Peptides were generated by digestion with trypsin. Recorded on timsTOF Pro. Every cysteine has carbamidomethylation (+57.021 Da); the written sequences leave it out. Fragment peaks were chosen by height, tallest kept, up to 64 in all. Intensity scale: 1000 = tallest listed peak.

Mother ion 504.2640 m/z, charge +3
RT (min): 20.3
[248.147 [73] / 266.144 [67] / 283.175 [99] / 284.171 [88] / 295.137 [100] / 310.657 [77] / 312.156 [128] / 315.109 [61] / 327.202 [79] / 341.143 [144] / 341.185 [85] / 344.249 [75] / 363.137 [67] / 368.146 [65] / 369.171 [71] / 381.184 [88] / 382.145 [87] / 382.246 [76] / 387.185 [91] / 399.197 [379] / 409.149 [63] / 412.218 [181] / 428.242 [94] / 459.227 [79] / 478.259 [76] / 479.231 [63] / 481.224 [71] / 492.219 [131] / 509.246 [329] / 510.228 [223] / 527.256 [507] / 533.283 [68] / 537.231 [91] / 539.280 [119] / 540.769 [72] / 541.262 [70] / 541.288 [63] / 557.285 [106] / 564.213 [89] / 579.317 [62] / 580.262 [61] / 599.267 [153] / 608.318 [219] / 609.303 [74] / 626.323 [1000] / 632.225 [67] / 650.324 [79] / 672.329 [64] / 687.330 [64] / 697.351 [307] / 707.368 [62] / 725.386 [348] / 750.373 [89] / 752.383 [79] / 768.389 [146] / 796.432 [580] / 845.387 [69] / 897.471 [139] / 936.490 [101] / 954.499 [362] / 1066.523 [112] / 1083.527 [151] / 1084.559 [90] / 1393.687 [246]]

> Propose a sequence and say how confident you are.
VQTVEGTAVVQDHK
Posterior probability: 0.99
Other candidates: none close

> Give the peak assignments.
284.171 [y2]; 399.197 [y3]; 527.256 [y4]; 626.323 [y5]; 725.386 [y6]; 796.432 [y7]; 897.471 [y8]; 954.499 [y9]; 1083.527 [y10]; 428.242 [b4]; 557.285 [b5]; 381.184 [y3-H2O]; 509.246 [y4-H2O]; 510.228 [y4-NH3]; 608.318 [y5-H2O]; 609.303 [y5-NH3]; 707.368 [y6-H2O]; 936.490 [y9-H2O]; 1066.523 [y10-NH3]; 1393.687 [y13-H2O]; 312.156 [b3-NH3]; 539.280 [b5-H2O]; 697.351 [b7-H2O]; 768.389 [b8-H2O]; 327.202 [int(VVQ)]; 387.185 [int(TVEG)]

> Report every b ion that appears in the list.
b4 and b5.

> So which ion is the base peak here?
The peak at m/z 626.323 belongs to y5, i.e. the last 5 residues (VQDHK), charge 1+.

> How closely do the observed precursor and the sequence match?
The theoretical value, m/z 504.2669, yields a relative error of -5.7 ppm.

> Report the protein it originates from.
Apolipoprotein D (LOC115195459, A0A674D3Y2, Salmo trutta), residues 82 to 95.